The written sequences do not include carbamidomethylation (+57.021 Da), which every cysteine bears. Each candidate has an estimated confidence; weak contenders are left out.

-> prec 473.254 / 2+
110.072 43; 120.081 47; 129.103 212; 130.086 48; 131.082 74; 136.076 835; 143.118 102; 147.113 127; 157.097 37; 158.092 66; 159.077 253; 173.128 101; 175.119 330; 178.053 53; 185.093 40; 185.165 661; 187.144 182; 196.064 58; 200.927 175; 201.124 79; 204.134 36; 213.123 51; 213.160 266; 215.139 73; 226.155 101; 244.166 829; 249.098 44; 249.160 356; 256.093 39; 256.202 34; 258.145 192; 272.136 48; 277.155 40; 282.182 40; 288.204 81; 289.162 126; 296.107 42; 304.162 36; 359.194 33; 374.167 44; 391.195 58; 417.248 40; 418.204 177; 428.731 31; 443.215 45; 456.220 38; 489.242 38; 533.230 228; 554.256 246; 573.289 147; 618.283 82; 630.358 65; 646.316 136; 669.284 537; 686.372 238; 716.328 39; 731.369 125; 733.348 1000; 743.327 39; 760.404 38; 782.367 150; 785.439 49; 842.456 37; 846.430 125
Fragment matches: y1-NH3 = 158.092; y1 = 175.119; a2 = 185.165; b2 = 213.160; y2-NH3 = 272.136; b3-H2O = 282.182; y2 = 289.162; y3 = 418.204; y4 = 533.230; y5 = 646.316; y6-NH3 = 716.328; y6 = 733.348; y7 = 846.430
Likeliest peptide: VLSIDENR - high, 99%
Mods: none
Formula: C39H68N12O15
Theoretical neutral mass: 944.4927 Da
Explained intensity: 33%
Cleavages seen: 7 of 7
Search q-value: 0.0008
Order not shown by the fragments: none
Likely interfering peptide: TGVLVDDPK/2 at m/z 472.26, with y1 = 147.113; b2 = 159.077; y2 = 244.166; b3 = 258.145; y3 = 359.194; y5 = 573.289; y6 = 686.372; y7 = 785.439; y8 = 842.456

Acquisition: The analysed material came from Tenebrio molitor. Sample details: material: ovary; time: 1 days post-eclosion. Peptides were generated by digestion with trypsin. Spectra were acquired by HCD fragmentation; the instrument was Q Exactive HF.